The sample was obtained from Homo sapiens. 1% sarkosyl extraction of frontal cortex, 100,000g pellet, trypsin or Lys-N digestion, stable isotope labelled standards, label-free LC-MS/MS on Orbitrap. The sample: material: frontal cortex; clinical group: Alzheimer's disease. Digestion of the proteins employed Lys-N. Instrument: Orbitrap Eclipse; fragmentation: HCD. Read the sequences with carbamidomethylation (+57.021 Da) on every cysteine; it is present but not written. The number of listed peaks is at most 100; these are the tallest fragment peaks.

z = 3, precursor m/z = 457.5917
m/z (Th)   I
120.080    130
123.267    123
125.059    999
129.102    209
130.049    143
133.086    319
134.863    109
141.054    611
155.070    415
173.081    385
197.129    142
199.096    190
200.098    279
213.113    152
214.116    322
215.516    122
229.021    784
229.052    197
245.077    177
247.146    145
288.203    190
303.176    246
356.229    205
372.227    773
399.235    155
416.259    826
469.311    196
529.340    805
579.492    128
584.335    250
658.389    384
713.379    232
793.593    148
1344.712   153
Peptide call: KNLLDEELQRL
Estimated probability: 99%
Mods: none | Elemental formula: C59H103N17O20 | Protein match: Plectin (PLEC, Q15149) | Observed mass: 1369.753 Da | Residues the ladder does not order: K1-L3, R10-L11
Labelled peaks:
288.203  y2
356.229  b3
399.235  y3-NH3
416.259  y3
469.311  b4
529.340  y4
584.335  b5
658.389  y5
713.379  b6